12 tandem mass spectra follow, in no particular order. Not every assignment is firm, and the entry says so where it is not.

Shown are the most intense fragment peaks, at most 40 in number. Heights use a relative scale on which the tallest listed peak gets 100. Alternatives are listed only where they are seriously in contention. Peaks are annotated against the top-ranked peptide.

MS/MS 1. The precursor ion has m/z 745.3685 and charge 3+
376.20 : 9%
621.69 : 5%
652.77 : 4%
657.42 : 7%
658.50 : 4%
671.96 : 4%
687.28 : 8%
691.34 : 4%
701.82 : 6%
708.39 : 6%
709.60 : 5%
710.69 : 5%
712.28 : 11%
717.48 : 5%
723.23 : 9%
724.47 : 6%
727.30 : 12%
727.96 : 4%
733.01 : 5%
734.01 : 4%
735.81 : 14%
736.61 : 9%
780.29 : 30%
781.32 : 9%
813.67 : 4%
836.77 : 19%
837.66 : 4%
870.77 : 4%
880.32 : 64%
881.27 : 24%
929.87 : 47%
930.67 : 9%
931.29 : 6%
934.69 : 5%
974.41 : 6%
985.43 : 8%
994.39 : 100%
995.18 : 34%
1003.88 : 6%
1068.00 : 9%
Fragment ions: 994.39 y17²⁺, 880.32 y15²⁺, 929.87 y16²⁺, 780.29 y13²⁺, 836.77 y14²⁺, 735.81 y12-H2O²⁺, 376.20 b3, 1068.00 y18²⁺, 687.28 y11²⁺, 974.41 b9
ID: VFEVSLADLQN[Deamidated]DEDHAFRK
Estimated confidence: low
Other possibilities: VFEVSLADLQ[Deamidated]NDEDHAFRK - very low; VFEVSLADLQNDEDHAFRK as its M+1 isotope - very low
The extra dalton could be deamidation or an isotope peak.

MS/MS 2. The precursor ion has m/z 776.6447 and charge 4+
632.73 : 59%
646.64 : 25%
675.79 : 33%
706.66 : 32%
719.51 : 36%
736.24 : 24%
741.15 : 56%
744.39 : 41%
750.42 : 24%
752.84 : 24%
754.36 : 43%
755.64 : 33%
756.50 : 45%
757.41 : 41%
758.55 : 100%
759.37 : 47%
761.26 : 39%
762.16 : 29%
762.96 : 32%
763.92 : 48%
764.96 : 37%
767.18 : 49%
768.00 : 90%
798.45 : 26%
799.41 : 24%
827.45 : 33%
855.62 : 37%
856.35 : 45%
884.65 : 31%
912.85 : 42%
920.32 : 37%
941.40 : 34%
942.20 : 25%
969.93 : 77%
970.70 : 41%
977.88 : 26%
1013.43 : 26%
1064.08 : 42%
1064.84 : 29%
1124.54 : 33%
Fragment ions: 758.55 y7, 969.93 y21²⁺, 759.37 y7+i, 856.35 b21²⁺, 754.36 b19²⁺, 912.85 y19²⁺, 855.62 y8, 941.40 y20²⁺, 1124.54 b26²⁺, 798.45 y15²⁺, 1013.43 y22²⁺, 646.64 b23³⁺, 750.42 b26³⁺
ID: RASGGGGFQ[Deamidated]SATSGGGGGGGFKPPVDPFAPKPAK as its M+1 isotope
Estimated confidence: low
Other possibilities: RASGGGGFQSATSGGGGGGGFKPPVDPFAPKPAK as its M+2 isotope - low
The extra dalton could be deamidation or an isotope peak.

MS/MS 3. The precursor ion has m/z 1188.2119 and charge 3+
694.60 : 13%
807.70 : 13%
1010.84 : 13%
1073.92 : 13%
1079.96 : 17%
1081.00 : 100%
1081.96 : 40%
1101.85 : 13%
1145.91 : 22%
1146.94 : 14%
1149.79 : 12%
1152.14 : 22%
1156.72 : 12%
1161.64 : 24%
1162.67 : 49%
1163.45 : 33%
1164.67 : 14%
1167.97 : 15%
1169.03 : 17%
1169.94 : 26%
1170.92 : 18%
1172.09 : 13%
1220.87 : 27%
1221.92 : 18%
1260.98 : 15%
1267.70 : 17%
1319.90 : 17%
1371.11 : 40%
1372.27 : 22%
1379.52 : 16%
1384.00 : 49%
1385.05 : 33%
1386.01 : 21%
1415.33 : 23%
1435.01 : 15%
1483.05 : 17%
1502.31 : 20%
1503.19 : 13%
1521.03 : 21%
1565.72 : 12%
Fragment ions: 1145.91 y11, 1319.90 b10, 1260.98 y12, 1435.01 b24²⁺, 1146.94 y11+i, 694.60 y6, 807.70 y7, 1156.72 b9
ID: YPEVIDFYEYYTGQM[Oxidation]EAWDGPALLLFSDGR as its M+1 isotope
Estimated confidence: medium

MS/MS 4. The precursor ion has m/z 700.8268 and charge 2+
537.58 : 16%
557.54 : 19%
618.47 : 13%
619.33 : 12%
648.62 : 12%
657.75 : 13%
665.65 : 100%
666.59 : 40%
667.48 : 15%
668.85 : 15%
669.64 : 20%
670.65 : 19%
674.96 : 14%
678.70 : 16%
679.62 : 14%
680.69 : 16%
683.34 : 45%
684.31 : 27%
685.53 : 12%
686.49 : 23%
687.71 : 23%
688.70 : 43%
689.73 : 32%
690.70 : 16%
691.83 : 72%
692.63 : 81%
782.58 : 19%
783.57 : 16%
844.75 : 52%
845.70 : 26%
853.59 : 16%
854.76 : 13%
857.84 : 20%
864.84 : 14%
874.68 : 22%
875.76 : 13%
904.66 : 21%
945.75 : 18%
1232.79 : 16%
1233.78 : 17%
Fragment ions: 665.65 y13²⁺, 691.83 precursor-H2O²⁺, 688.70 y7, 874.68 y8, 945.75 y9, 1232.79 y12, 875.76 y8+i
ID: APN[Deamidated]GDAWVEAGGQK
Estimated confidence: very low

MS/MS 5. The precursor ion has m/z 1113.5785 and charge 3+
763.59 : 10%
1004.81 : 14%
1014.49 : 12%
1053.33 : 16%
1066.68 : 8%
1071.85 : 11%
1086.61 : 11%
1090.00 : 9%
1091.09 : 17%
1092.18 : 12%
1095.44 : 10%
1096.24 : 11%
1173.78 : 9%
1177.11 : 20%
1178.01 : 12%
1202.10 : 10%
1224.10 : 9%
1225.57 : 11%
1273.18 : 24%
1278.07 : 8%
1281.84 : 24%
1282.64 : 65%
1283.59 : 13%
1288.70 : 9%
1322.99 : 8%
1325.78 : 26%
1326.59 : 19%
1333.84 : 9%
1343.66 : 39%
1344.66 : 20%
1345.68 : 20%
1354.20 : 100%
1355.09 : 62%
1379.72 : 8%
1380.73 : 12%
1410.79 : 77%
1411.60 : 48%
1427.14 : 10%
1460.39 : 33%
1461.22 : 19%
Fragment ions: 1354.20 y27²⁺, 1410.79 y28²⁺, 1282.64 y25²⁺, 1460.39 y29²⁺, 1325.78 y26²⁺, 1091.09 y21²⁺, 763.59 y7, 1288.70 b26²⁺, 1379.72 b28-H2O²⁺
ID: SNAFVIGSPTLAGHM[Oxidation]PTPIQN[Deamidated]ALGAILSDTTAR
Estimated confidence: low
Other possibilities: SNAFVIGSPTLAGHM[Oxidation]PTPIQ[Deamidated]NALGAILSDTTAR - very low
The site of the modification is ambiguous.

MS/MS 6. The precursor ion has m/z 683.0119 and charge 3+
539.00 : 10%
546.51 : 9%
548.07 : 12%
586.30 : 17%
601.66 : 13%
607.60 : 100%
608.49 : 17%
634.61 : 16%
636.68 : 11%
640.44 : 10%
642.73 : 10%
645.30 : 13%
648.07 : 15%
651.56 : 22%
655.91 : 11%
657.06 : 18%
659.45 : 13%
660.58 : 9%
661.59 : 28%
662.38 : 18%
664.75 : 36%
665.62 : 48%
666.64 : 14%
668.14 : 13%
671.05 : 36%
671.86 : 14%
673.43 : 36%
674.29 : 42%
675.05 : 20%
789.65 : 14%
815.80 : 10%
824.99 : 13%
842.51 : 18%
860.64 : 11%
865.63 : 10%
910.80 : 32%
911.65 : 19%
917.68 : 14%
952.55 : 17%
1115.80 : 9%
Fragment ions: 607.60 y17³⁺, 910.80 y17²⁺, 952.55 y9, 634.61 y12²⁺, 645.30 y18³⁺, 548.07 b10²⁺, 539.00 b10-H2O²⁺
ID: LIHDDKGTTISNDGATIM[Oxidation]K as its M+1 isotope
Estimated confidence: low

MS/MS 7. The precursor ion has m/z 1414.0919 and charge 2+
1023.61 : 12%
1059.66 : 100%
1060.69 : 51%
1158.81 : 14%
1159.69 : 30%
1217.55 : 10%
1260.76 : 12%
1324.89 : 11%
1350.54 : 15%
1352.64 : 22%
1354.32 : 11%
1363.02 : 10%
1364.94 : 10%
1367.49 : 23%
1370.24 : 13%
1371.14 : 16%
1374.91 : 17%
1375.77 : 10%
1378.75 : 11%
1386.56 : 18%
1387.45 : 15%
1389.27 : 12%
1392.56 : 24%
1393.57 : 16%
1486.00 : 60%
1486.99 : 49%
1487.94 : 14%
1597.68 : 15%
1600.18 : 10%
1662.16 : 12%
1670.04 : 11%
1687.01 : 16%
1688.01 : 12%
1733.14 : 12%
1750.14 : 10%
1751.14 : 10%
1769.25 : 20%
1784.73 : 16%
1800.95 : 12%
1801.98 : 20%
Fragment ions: 1059.66 y9, 1486.00 y13, 1060.69 y9+i, 1486.99 y13+i, 1687.01 y15, 1158.81 y10, 1800.95 y16, 1688.01 y15+i, 1324.89 b12-NH3, 1751.14 b16-H2O+i, 1750.14 b16-H2O
ID: EAGFETIM[Oxidation]MNSNPETVSTDYDTSDR as its M+1 isotope
Estimated confidence: very low
Other possibilities: EAGFETIMM[Oxidation]NSNPETVSTDYDTSDR as its M+1 isotope - very low
The site of the modification is ambiguous.

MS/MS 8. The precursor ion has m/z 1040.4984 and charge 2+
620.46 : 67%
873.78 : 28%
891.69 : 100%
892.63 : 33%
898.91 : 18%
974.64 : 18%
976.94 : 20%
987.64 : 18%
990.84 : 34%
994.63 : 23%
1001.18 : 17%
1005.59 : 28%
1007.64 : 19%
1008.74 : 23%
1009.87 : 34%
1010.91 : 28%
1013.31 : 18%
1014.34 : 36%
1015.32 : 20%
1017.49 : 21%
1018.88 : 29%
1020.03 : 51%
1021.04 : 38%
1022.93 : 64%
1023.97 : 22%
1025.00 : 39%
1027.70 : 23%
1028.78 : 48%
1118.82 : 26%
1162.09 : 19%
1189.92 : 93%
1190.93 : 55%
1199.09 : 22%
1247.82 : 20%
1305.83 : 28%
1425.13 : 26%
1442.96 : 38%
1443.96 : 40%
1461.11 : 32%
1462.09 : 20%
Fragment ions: 891.69 y9 or b8, 1189.92 y12, 620.46 y6, 1190.93 y12+i, 1442.96 b14-H2O, 990.84 y10, 1461.11 b14, 873.78 b8-H2O or y9-H2O, 1118.82 y11, 1462.09 b14+i
ID: MISTSEEIAQVGTISAN[Deamidated]GDR
Estimated confidence: very low

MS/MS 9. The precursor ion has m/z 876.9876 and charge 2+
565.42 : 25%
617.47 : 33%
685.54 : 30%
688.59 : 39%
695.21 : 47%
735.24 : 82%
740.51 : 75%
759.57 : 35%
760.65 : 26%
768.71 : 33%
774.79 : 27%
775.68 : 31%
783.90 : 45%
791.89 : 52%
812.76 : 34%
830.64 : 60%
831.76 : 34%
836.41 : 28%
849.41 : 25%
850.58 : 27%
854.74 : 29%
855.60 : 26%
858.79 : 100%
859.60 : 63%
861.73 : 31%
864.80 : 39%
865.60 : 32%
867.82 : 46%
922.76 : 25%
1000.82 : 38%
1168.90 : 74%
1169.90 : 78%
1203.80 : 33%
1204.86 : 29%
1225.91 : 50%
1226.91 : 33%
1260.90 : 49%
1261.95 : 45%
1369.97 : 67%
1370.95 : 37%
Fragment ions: 735.24 y16²⁺, 1168.90 y12, 1369.97 y15, 830.64 y8, 791.89 y17²⁺, 1225.91 y13, 867.82 precursor-H2O²⁺, 688.59 y6, 1000.82 y10, 1370.95 y15+i, 759.57 y7, 831.76 y8+i, 1226.91 y13+i, 617.47 y5, 685.54 y15²⁺, 922.76 b11
ID: VAIVGSGPAGLAAADQLNK as its M+1 isotope
Estimated confidence: high
PTMs: none; Calculated monoisotopic mass: 1750.9577 Da; Matched intensity: 43%; Bonds covered: 10 of 18

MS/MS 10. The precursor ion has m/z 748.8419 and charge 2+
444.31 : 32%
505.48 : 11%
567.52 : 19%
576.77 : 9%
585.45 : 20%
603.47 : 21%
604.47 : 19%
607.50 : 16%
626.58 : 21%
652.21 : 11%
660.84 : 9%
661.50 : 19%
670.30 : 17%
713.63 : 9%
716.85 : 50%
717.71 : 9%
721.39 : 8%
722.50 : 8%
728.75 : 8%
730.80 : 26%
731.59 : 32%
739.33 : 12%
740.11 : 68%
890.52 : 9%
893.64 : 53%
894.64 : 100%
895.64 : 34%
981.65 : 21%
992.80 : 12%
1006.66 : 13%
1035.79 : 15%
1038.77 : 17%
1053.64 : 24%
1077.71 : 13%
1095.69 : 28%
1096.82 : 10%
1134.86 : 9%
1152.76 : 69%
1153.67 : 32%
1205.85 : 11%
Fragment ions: 894.64 y7, 1152.76 y11, 740.11 precursor-H2O²⁺, 895.64 y7+i, 444.31 y4, 1153.67 y11+i, 1095.69 y10, 1053.64 b11, 981.65 y8, 626.58 y12²⁺, 603.47 b8, 585.45 b8-H2O, 1038.77 y9, 607.50 y5, 1096.82 y10+i, 890.52 b10, 713.63 y14²⁺
ID: ASSVGGGSPW[Trp->Kynurenin]YGPDR
Estimated confidence: fairly high
PTMs: oxidation to kynurenine on W10; Calculated monoisotopic mass: 1495.6692 Da; Precursor mass error: +0.1 ppm; Matched intensity: 57%; Bonds covered: 9 of 14

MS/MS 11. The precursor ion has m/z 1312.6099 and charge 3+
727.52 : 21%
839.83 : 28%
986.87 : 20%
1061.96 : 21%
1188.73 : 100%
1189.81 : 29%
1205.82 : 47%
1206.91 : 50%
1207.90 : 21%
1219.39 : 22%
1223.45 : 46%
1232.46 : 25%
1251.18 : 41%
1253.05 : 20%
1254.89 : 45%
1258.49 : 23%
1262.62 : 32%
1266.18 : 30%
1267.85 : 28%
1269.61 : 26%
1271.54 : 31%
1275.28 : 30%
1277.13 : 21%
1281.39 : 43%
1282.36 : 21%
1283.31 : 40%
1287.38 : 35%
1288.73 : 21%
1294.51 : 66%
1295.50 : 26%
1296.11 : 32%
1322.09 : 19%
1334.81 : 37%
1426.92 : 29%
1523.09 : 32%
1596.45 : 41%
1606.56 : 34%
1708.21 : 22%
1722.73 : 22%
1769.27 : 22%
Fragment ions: none made
ID: no confident match

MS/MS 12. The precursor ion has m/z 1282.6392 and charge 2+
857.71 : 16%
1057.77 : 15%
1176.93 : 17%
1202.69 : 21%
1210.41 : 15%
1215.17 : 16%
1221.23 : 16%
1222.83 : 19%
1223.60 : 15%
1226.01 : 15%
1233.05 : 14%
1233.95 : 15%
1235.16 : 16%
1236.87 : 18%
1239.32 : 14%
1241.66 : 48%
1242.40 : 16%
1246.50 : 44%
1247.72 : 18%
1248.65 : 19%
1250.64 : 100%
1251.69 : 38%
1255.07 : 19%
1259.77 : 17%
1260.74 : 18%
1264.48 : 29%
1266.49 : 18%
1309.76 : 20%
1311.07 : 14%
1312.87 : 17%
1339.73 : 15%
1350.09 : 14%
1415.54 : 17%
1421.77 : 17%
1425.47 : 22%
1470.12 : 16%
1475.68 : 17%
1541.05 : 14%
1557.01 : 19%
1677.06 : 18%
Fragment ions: 1241.66 b12-NH3, 1475.68 y14, 1057.77 y10
ID: VINDEFGLAEGLM[Oxidation]TTVHATTATQK as its M+1 isotope
Estimated confidence: low
Other possibilities: VIN[Deamidated]DEFGLAEGLM[Oxidation]TTVHATTATQK - very low
The extra dalton could be deamidation or an isotope peak.

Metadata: The sample derives from Selaginella moellendorffii. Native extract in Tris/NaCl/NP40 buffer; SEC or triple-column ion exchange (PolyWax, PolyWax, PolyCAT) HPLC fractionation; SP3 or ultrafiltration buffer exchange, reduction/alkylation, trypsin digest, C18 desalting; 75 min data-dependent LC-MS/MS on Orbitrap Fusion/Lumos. Digestion of the proteins employed trypsin. Acquisition was done on Orbitrap Fusion Lumos. Expect fragment mass errors of up to 0.5 m/z.